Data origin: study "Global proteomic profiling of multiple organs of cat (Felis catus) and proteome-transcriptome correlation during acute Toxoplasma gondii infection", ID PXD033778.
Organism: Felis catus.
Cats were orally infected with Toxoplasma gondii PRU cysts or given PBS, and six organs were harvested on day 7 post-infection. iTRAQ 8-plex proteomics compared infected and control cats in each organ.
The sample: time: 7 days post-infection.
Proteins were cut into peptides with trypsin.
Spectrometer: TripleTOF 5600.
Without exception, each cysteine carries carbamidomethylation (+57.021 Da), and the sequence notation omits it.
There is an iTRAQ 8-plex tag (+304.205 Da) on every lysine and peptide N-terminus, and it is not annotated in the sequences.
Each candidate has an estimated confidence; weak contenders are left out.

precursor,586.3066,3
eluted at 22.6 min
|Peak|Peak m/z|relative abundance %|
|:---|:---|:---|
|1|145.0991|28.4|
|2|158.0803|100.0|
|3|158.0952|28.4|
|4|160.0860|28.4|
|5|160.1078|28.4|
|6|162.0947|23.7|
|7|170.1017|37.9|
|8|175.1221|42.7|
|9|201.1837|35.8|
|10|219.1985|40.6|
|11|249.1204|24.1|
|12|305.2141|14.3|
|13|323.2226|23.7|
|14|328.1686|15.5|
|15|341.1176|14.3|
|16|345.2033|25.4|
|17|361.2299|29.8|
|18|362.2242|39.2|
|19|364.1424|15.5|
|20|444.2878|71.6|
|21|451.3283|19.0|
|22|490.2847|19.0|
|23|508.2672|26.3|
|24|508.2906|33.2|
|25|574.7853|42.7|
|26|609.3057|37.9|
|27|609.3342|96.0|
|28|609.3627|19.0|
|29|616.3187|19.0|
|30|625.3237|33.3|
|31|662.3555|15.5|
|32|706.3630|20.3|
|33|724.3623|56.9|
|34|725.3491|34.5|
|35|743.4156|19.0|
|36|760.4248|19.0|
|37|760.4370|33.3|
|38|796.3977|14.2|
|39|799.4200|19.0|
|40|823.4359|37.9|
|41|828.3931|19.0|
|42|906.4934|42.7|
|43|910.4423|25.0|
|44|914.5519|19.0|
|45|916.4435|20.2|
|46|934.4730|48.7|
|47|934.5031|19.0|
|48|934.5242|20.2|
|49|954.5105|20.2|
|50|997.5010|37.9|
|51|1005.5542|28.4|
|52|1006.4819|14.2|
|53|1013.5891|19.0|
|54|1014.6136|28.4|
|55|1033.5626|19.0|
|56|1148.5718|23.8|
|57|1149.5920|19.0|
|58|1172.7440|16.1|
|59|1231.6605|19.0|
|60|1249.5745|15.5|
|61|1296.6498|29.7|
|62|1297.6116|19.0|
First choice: RPSDSSVDTFVSR
Estimated probability: 0.99
Modified residues: only the fixed ones; Bond coverage: 6 of 12; Protein: Huntingtin (HTT, A0ABI7ZN57); Neutral mass: 1755.898 Da; Residues whose order the peaks leave open: R1-D4, F10-S12
Fragment assignments: y5 at 609.33 | y6 at 724.36 | y1 at 175.12 | b8 2+ at 574.79 | a6 at 906.49 | y7 at 823.44 | y9 at 997.50 | b9 2+ at 625.32 | y4 at 508.29 | y1-NH3 at 158.10 | b7-H2O 2+ at 508.27 | b8 at 1148.57 | y6-H2O at 706.36 | y4-H2O at 490.28 | b9-H2O 2+ at 616.32 | b4 at 760.42 | b6 at 934.50 | b7 at 1033.56 | tag ion at 305.21